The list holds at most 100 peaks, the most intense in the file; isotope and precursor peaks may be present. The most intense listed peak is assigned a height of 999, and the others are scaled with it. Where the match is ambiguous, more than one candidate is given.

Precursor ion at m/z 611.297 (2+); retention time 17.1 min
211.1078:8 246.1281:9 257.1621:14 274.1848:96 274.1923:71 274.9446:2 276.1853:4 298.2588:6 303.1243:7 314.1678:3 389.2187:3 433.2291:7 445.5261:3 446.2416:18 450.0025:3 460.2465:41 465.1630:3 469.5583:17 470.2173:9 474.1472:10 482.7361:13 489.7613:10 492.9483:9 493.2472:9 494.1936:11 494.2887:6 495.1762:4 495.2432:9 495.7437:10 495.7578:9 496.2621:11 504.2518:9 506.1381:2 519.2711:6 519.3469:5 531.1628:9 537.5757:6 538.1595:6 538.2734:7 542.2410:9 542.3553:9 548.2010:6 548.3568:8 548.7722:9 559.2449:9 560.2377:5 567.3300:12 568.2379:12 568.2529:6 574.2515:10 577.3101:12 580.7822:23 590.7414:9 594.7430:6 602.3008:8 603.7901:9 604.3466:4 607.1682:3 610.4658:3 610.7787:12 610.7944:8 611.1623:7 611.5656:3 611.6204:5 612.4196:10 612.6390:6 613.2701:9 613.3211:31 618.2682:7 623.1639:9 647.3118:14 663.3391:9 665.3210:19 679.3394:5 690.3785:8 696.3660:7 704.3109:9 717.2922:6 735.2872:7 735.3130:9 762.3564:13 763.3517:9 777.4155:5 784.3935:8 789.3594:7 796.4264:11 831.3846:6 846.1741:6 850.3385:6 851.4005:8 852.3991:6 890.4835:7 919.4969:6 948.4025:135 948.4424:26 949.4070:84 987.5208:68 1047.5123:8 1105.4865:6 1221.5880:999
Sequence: VDRFEDADVR
Estimated probability: 0.70
Alternatives: nothing close
Neutral mass: 1220.579 Da
Matched peaks:
y2-NH3 257.1621
y2 274.1848
y3 389.2187
y4 460.2465
y8-H2O(2+) 495.2432
y8-H2O(2+) 13C 495.7437
y8(2+) 504.2518
b5 647.3118
y6 704.3109
b6 762.3564
y7 851.4005
y7 13C 852.3991
b8 948.4025
b8 13C 949.4070
y9-NH3 1105.4865
parent 1221.5880

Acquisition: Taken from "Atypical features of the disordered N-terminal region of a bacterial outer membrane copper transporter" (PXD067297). The sample was obtained from Caulobacter vibrioides NA1000. Caulobacter vibrioides strains with mutated or truncated PcoB (outer membrane copper transporter) and PcoA were compared by proteomics of periplasmic/outer membrane fractions. The study asks how the PcoB N-terminal domain affects PcoA and PcoB abundance and stability. The proteins had been digested by trypsin. Instrument = timsTOF Pro.